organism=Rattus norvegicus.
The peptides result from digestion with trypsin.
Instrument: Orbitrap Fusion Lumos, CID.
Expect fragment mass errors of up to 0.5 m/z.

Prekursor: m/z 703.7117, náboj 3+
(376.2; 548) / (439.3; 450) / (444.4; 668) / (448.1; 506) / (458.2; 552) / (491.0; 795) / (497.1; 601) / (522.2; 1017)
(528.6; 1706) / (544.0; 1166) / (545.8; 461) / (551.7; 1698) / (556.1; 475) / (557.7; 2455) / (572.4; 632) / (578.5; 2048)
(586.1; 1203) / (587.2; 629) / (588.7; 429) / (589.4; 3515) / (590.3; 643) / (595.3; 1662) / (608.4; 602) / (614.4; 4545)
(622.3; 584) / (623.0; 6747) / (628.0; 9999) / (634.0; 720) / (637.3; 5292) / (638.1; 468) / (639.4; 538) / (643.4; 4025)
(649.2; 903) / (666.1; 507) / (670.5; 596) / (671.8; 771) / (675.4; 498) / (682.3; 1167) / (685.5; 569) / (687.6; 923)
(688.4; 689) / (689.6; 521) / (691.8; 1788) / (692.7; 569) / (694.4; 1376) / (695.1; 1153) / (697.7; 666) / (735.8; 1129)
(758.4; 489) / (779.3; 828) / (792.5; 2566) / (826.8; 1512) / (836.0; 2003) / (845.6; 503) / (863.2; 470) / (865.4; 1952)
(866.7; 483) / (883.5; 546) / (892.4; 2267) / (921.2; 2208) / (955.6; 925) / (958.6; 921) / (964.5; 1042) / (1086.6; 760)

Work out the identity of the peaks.
y(4) = 439.3, y(6) = 639.4, y(8) = 865.4, b(2) = 458.2, b(3) = 595.3, b(4) = 758.4, b(6)²⁺ = 623.0, b(8)²⁺ = 735.8, b(9)²⁺ = 792.5, b(10)²⁺ = 836.0, b(10)³⁺ = 557.7, b(11)²⁺ = 892.4, b(12)²⁺ = 921.2, b(12)³⁺ = 614.4, b(13)²⁺ = 964.5, b(13)³⁺ = 643.4, b(13)-H2O²⁺ = 955.6, y(12)³⁺ or b(10)-H2O³⁺ = 551.7, y(12)²⁺ or b(10)-H2O²⁺ = 826.8

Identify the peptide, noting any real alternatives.
[TMT6plex]-LDHYEK[TMT6plex]PELSLGSY
Certainty: confident, 99%